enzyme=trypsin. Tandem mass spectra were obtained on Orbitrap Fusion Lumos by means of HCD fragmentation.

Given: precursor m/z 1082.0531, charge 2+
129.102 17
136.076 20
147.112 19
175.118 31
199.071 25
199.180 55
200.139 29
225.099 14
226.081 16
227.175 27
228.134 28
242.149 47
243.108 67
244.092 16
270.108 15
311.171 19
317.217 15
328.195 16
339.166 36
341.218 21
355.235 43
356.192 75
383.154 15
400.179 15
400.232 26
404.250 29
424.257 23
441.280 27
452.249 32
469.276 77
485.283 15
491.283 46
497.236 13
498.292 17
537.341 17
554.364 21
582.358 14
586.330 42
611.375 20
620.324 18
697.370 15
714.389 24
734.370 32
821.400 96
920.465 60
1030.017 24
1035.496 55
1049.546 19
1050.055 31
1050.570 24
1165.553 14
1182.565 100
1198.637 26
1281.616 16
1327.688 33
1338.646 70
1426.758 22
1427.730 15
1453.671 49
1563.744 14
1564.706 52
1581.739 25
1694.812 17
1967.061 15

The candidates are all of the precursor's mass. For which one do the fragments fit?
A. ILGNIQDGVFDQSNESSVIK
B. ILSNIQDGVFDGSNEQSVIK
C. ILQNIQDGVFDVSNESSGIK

Answer: C
Matching the b and y ions to the spectrum gives 2 for A, 2 for B and 19 for C.

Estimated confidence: 0.99
Identified fragments: y11 (1182.565); y8 (821.400); b4 (469.276); LQN internal (356.192); y13 (1338.646); QN internal (243.108); y9 (920.465); a2 (199.180); y10 (1035.496); y15-NH3 (1564.706); y14 (1453.671); LQ internal (242.149); y5 (491.283); b3 (355.235); b4-NH3 (452.249); y7 (734.370); NI-CO internal (200.139); y4 (404.250); NI internal (228.134); b2 (227.175); a4 (441.280); y15 (1581.739); a5 (554.364); y1 (147.112); y6 (620.324); y1-H2O (129.102); y16 (1694.812); QD internal (244.092); y12 (1281.616); y3 (317.217); QDGV internal (400.179); b5 (582.358); y15-H2O (1563.744)